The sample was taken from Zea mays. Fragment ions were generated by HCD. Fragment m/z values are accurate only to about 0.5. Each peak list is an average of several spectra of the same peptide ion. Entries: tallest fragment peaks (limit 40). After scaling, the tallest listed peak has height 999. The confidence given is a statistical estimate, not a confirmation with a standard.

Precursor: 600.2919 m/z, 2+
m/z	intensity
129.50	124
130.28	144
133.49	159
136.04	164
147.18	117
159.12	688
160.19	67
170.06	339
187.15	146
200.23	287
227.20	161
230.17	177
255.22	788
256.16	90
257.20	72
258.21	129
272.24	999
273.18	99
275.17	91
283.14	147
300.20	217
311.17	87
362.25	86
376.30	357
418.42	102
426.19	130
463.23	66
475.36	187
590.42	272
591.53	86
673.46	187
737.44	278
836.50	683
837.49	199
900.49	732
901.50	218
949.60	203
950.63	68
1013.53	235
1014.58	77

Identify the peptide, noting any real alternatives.
WLYM[+15.9949]DVTQK
ID confidence: 0.99

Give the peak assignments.
- 147.18: y1
- 275.17: y2
- 376.30: y3
- 475.36: y4
- 590.42: y5
- 737.44: y6
- 900.49: y7
- 1013.53: y8
- 300.20: b2
- 463.23: b3
- 258.21: y2-NH3
- 272.24: a2
- 136.04: imm. Y
- 901.50: y7 13C
- 1014.58: y8 13C